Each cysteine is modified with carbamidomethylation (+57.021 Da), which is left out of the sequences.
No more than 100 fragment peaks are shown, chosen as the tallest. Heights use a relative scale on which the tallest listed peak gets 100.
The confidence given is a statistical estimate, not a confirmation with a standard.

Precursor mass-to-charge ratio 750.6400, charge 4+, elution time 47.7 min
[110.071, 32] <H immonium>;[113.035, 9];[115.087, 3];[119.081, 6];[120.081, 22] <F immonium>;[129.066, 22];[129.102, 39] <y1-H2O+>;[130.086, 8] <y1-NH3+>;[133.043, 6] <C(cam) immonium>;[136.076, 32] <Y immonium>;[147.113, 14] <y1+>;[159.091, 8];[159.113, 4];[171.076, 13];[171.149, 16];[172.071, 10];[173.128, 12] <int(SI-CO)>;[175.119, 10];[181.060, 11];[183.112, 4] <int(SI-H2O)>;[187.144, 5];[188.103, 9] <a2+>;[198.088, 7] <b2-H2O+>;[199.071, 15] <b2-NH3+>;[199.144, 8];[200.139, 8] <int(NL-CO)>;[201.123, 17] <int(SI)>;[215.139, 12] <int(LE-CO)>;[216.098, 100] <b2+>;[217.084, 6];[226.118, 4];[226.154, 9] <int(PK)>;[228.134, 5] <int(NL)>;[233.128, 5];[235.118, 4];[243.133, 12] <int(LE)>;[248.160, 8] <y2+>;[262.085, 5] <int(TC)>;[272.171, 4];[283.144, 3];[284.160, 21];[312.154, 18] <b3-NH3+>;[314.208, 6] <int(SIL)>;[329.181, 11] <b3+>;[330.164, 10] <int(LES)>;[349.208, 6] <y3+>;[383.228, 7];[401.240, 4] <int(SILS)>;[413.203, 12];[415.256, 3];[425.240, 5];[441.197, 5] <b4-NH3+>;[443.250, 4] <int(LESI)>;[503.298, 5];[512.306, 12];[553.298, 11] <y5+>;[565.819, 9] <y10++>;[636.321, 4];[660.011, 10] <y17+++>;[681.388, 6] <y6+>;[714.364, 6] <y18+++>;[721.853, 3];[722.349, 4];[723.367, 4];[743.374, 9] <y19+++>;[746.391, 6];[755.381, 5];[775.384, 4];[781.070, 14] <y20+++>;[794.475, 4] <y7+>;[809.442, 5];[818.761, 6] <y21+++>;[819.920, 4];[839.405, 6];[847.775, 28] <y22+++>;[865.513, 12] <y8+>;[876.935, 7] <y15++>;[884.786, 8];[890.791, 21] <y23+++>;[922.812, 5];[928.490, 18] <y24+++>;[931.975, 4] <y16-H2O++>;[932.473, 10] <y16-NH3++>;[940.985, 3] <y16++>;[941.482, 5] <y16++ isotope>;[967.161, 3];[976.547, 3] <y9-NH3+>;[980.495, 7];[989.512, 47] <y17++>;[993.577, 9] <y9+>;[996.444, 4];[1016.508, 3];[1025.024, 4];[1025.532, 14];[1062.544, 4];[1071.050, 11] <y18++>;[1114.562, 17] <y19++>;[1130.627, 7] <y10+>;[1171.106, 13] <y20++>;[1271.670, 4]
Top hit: TNLESILSYPKDFTCVHQALKGFTTK as its M+1 isotope - 90%
Modifications: only the fixed ones
Explained intensity: 70%
Organism: Homo sapiens

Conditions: The sample material stems from Homo sapiens. Sample conditions: material: urine; clinical group: healthy; extract: protein fraction (ultrafiltration retentate, digested); fraction: fraction 7-9; method: LC-MS/MS, Q Exactive. The experiment used HCD for fragmentation.